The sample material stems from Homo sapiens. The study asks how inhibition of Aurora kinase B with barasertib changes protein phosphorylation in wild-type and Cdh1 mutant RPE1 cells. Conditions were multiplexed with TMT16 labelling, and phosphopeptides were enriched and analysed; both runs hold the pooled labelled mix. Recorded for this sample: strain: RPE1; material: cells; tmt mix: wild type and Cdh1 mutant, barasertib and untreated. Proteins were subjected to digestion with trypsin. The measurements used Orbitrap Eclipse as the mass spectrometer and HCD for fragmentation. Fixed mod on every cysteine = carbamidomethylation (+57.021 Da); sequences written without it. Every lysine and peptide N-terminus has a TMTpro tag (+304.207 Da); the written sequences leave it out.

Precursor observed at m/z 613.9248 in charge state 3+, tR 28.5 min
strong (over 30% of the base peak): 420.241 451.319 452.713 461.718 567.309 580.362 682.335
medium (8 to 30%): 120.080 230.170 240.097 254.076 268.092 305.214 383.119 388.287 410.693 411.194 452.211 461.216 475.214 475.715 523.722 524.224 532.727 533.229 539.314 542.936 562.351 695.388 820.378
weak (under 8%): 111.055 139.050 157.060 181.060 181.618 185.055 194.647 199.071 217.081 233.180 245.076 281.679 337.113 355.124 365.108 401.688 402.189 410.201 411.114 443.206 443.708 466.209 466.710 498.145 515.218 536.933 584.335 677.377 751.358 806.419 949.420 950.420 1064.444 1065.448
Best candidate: DFDS(+79.97)S(+79.97)EDEK, 99%
PTMs: phosphorylation on S4 and phosphorylation on S5 | Elemental formula: C59[13C]14H114N12[15N]4O34P2 | Calculated monoisotopic mass: 1838.7510 Da | Precursor error: +0.9 ppm | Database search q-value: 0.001 | Source protein: Transcriptional regulator ATRX (ATRX, P46100) | Species: Homo sapiens | Measured neutral mass: 1838.753 Da | Order not shown by the fragments: S4-E6
Assignments: F immonium 120.080, internal ED-CO 217.081, internal ED 245.076, y2-H2O 2+ 281.679, whole tag 305.214, b1 420.241, y1 451.319, a2 539.314, y2-H2O 562.351, b2 567.309, y2 580.362, y3-H2O 677.377, b3 682.335, y3 695.388, b4-H3PO4 751.358, y4-H2O 806.419